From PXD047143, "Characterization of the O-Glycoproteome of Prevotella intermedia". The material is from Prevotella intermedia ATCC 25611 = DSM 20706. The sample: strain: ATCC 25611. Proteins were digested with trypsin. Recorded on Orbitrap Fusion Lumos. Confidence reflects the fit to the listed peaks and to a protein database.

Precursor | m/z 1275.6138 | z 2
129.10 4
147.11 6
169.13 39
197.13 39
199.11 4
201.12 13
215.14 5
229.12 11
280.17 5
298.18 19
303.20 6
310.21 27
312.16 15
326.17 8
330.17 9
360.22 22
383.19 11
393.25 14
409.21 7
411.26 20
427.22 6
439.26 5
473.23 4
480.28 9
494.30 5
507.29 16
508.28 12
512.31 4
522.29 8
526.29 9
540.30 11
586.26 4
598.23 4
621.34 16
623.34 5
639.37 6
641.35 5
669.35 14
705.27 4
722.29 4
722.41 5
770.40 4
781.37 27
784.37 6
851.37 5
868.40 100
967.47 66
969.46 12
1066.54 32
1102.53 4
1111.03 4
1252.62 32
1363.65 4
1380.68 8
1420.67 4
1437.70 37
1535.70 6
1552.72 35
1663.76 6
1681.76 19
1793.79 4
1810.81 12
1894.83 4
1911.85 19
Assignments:
147.11 y1
303.20 y3
360.22 y4
507.29 y5
621.34 y6
781.37 y7
868.40 y8
967.47 y9
1066.54 y10
1252.62 y11
1380.68 y12
1437.70 y13
1552.72 y14
1681.76 y15
1810.81 y16
1911.85 y17
1111.03 y20^2
229.12 b2
330.17 b3
427.22 b4
526.29 b5
639.37 b6
129.10 y1-18
851.37 y8-17
1363.65 y12-17
1420.67 y13-17
1535.70 y14-17
1663.76 y15-18
1793.79 y16-17
1894.83 y17-17
1102.53 y20-17^2
312.16 b3-18
409.21 b4-18
508.28 b5-18
722.41 b7-18
201.12 a2
169.13 int(PV-28)
197.13 int(PV)
199.11 int(TP)
215.14 int(LT)
280.17 int(VTP-18)
298.18 int(VTP)
310.21 int(PVL)
411.26 int(TPVL)
473.23 int(LTEE)
540.30 int(PVLTE)
669.35 int(PVLTEE)
Interpretation: EVTPVLTEEN[Deamidated]GQWVVSC[Carbamidomethyl]NFGGVK (confident)
PTMs: deamidation on N10 and carbamidomethylation on C17; Monoisotopic mass: 2549.2108 Da; Precursor error: +0.9 ppm; Explained intensity: 87%; Bonds covered: 20 of 22; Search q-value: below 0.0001; Residues whose order the peaks leave open: E1-V2, G21-V22